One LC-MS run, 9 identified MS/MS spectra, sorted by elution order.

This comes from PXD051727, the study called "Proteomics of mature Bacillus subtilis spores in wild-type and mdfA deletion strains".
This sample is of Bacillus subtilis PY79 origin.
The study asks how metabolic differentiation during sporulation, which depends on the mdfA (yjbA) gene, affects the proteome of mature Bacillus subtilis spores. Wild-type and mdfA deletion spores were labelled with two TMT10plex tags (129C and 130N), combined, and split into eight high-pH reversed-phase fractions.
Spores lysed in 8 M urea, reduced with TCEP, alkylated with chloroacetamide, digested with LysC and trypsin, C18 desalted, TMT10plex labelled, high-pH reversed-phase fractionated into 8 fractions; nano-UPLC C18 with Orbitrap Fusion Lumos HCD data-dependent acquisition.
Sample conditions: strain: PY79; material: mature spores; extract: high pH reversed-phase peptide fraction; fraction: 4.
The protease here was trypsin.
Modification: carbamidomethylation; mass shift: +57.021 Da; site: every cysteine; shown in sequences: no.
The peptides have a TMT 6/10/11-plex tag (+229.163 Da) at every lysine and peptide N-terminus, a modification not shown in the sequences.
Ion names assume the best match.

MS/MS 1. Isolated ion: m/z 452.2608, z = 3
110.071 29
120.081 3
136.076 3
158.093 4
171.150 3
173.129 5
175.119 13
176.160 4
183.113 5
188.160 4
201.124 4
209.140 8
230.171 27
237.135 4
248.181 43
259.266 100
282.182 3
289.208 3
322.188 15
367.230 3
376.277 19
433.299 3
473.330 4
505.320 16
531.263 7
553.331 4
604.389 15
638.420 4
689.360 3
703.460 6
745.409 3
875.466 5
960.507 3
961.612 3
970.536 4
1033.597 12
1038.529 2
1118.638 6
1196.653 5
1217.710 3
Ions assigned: 175.12 is y1 +R | 689.36 is y6 | 367.23 is b1 +H | 553.33 is b3 +VS | 158.09 is y1-NH3 | 970.54 is y9-H2O | 110.07 is imm(H) | 230.17 is whole tag
Top candidate: HVSIAQLSDR
Match confidence: 90%
Other contenders: nothing close
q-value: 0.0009

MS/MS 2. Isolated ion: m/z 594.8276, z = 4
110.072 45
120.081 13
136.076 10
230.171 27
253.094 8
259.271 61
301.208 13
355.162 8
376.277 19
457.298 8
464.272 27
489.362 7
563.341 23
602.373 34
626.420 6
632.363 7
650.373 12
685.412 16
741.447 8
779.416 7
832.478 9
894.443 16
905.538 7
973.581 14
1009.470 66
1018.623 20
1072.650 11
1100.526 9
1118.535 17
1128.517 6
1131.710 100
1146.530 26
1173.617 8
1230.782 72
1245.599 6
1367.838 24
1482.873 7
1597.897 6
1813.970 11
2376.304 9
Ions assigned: 376.28 is y1 +K | 602.37 is y3 +PE | 905.54 is y5 +FR | 1018.62 is y6 +L | 1131.71 is y7 +L | 1230.78 is y8 +V | 1367.84 is y9 +H | 1482.87 is y10 +D | 1597.90 is y11 +D | 1813.97 is y13 +SE | 301.21 is b1 +A | 464.27 is b2 +Y | 563.34 is b3 +V | 650.37 is b4 +S | 779.42 is b5 +E | 894.44 is b6 +D | 1009.47 is b7 +D | 1146.53 is b8 +H | 1245.60 is b9 +V | 741.45 is y4-NH3 | 632.36 is b4-H2O | 1128.52 is b8-H2O | 1118.54 is a8 | 2376.30 is precursor | 253.09 is int. DH | 110.07 is imm(H) | 120.08 is imm(F) | 136.08 is imm(Y) | 230.17 is whole tag
Top candidate: AYVSEDDHVLLFRPEK
Match confidence: 99%
Other contenders: nothing close
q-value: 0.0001

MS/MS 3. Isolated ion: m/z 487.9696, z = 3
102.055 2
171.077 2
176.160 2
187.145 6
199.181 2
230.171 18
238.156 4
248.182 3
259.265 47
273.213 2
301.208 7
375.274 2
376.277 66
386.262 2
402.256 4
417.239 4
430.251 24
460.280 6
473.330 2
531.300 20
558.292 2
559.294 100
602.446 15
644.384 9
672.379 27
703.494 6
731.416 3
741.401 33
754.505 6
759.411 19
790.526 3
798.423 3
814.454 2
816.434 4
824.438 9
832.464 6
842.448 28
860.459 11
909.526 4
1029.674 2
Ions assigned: 376.28 is y1 +K | 602.45 is y3 +LI | 703.49 is y4 +T | 790.53 is y5 +S | 301.21 is b1 +A | 430.25 is b2 +E | 559.29 is b3 +E | 672.38 is b4 +I | 759.41 is b5 +S | 860.46 is b6 +T | 741.40 is b5-H2O | 842.45 is b6-H2O | 273.21 is a1 | 402.26 is a2 | 531.30 is a3 | 644.38 is a4 | 731.42 is a5 | 832.46 is a6 | 102.06 is imm(E) | 230.17 is whole tag
Top candidate: AEEISTLIK
Match confidence: 99%
Other contenders: nothing close
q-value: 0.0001

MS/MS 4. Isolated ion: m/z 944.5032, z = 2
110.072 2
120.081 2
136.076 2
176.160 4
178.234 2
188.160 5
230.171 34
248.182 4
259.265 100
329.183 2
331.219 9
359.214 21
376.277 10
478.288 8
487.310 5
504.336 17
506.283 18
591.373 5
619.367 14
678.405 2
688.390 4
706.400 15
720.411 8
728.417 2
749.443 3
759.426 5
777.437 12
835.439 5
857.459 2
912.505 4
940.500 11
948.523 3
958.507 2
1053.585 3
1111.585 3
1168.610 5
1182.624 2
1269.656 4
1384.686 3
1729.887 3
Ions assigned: 376.28 is y1 +K | 504.34 is y2 +Q | 720.41 is y4 +TD | 835.44 is y5 +D | 948.52 is y6 +I | 1111.59 is y7 +Y | 1182.62 is y8 +A | 359.21 is b1 +E | 506.28 is b2 +F | 619.37 is b3 +L | 706.40 is b4 +S | 777.44 is b5 +A | 940.50 is b6 +Y | 1053.59 is b7 +I | 1168.61 is b8 +D | 1269.66 is b9 +T | 1384.69 is b10 +D | 487.31 is y2-NH3 | 688.39 is b4-H2O | 759.43 is b5-H2O | 331.22 is a1 | 478.29 is a2 | 591.37 is a3 | 678.41 is a4 | 749.44 is a5 | 912.51 is a6 | 120.08 is imm(F) | 136.08 is imm(Y) | 230.17 is whole tag
Top candidate: EFLSAYIDTDQK
Match confidence: 90%
Other contenders: nothing close
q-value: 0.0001

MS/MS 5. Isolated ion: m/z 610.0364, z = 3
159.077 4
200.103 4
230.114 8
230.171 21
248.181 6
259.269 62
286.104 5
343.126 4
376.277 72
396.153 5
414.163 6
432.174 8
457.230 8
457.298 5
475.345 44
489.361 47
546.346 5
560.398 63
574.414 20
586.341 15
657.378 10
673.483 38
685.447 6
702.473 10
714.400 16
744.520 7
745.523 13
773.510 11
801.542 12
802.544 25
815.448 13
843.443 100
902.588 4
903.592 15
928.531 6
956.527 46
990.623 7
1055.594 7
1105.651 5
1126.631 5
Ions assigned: 376.28 is y1 +K | 475.35 is y2 +V | 574.41 is y3 +V | 702.47 is y4 +Q | 773.51 is y5 +A | 457.30 is b2 +NL | 586.34 is b3 +E | 657.38 is b4 +A | 714.40 is b5 +G | 843.44 is b6 +E | 956.53 is b7 +I | 1055.59 is b8 +V | 1126.63 is b9 +A | 685.45 is y4-NH3 | 815.45 is a6 | 928.53 is a7 | 200.10 is int. AQ | 230.17 is whole tag
Top candidate: NLEAGEIVAQVVK
Match confidence: 99%
Other contenders: nothing close
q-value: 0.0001

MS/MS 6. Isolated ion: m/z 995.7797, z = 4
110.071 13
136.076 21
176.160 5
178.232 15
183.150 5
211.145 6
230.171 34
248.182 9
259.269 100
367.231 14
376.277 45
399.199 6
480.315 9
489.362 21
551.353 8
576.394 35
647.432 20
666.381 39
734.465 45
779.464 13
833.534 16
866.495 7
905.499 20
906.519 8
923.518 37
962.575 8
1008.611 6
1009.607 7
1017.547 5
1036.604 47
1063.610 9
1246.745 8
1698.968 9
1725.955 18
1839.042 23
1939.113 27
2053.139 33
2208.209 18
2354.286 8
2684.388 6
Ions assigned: 376.28 is y1 +K | 489.36 is y2 +L | 576.39 is y3 +S | 647.43 is y4 +A | 734.47 is y5 +S | 833.53 is y6 +V | 962.58 is y7 +E | 367.23 is b1 +H | 480.32 is b2 +L | 551.35 is b3 +A | 666.38 is b4 +D | 779.46 is b5 +I | 866.50 is b6 +S | 923.52 is b7 +G | 1036.60 is b8 +L | 1246.75 is b10 +PL | 1725.96 is b15 | 1839.04 is b16 +L | 2053.14 is b18 +VD | 1008.61 is a8 | 183.15 is int. LP-CO | 211.15 is int. LP | 110.07 is imm(H) | 136.08 is imm(Y) | 230.17 is whole tag | 1009.61 is a8 13C
Top candidate: HLADISGLPLVGADHLVDATQNTDAYTEVSASLK
Match confidence: 99%
Other contenders: nothing close
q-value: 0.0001

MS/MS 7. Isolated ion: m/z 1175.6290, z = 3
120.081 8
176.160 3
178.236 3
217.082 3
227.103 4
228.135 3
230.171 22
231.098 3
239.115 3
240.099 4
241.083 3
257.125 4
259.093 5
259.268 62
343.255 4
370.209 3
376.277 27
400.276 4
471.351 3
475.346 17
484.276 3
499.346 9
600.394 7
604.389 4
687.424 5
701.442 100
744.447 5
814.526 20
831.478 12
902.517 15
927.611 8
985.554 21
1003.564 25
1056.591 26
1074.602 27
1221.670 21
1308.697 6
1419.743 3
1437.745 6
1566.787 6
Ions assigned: 376.28 is y1 +K | 475.35 is y2 +V | 604.39 is y3 +E | 701.44 is y4 +P | 814.53 is y5 +L | 927.61 is y6 +L | 1419.74 is y24++ | 343.26 is b1 +L | 400.28 is b2 +G | 499.35 is b3 +V | 600.39 is b4 +T | 687.42 is b5 +S | 744.45 is b6 +G | 831.48 is b7 +S | 902.52 is b8 +A | 1003.56 is b9 +T | 1074.60 is b10 +A | 1221.67 is b11 +F | 1308.70 is b12 +S | 1437.75 is b13 +E | 1566.79 is b14 +E | 985.55 is b9-H2O | 1056.59 is b10-H2O | 471.35 is a3 | 217.08 is int. SE | 227.10 is int. PE | 228.14 is int. VQ | 231.10 is int. TE | 241.08 is int. EE-H2O | 257.13 is int. QQ | 259.09 is int. EE | 370.21 is int. QQL | 120.08 is imm(F) | 230.17 is whole tag
Top candidate: LGVTSGSATAFSEELGTEEFVQQLLPEVK
Match confidence: 99%
Other contenders: nothing close
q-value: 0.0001

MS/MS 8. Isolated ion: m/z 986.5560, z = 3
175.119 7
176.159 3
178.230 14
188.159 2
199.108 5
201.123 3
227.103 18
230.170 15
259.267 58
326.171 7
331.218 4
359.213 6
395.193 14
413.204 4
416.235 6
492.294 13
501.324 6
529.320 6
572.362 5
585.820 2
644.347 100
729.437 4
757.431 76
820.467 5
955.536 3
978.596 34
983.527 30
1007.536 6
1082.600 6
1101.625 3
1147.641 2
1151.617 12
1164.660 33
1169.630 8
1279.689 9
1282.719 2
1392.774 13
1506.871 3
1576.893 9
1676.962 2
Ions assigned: 175.12 is y1 +R | 492.29 is y4 +GFL | 978.60 is y6 +KE | 1164.66 is y8 +AD | 1279.69 is y9 +D | 1392.77 is y10 +L | 1576.89 is y12 +AI | 359.21 is b1 +E | 416.24 is b2 +G | 529.32 is b3 +L | 644.35 is b4 +D | 757.43 is b5 +I | 983.53 is b7 +PE | 1082.60 is b8 +V | 1169.63 is b9 +S | 1282.72 is b10 +L | 1147.64 is y8-NH3 | 1151.62 is b9-H2O | 331.22 is a1 | 501.32 is a3 | 729.44 is a5 | 955.54 is a7 | 199.11 is int. PE-CO | 201.12 is int. SL | 227.10 is int. PE | 326.17 is int. DIP | 413.20 is int. PEVS | 230.17 is whole tag
Top candidate: EGLDIPEVSLVAILDADKEGFLR
Match confidence: 99%
Other contenders: nothing close
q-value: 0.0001

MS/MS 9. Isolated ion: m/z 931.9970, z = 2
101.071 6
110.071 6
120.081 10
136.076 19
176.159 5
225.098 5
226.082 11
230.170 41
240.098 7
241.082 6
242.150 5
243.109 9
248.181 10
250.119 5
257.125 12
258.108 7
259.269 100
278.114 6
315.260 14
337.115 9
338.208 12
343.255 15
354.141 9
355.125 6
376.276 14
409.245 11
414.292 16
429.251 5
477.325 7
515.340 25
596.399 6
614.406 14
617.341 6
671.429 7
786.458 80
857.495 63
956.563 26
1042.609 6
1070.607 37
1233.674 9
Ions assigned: 343.26 is b1 +I | 414.29 is b2 +A | 515.34 is b3 +T | 614.41 is b4 +V | 671.43 is b5 +G | 786.46 is b6 +D | 857.50 is b7 +A | 956.56 is b8 +V | 1070.61 is b9 +N | 1233.67 is b10 +Y | 257.13 is y2-H2O | 258.11 is y2-NH3 | 596.40 is b4-H2O | 315.26 is a1 | 1042.61 is a9 | 242.15 is int. IQ | 243.11 is int. QN | 250.12 is int. NY-CO | 278.11 is int. NY | 101.07 is imm(Q) | 136.08 is imm(Y) | 230.17 is whole tag
Top candidate: IATVGDAVNYIQNQQ
Match confidence: 99%
Other contenders: nothing close
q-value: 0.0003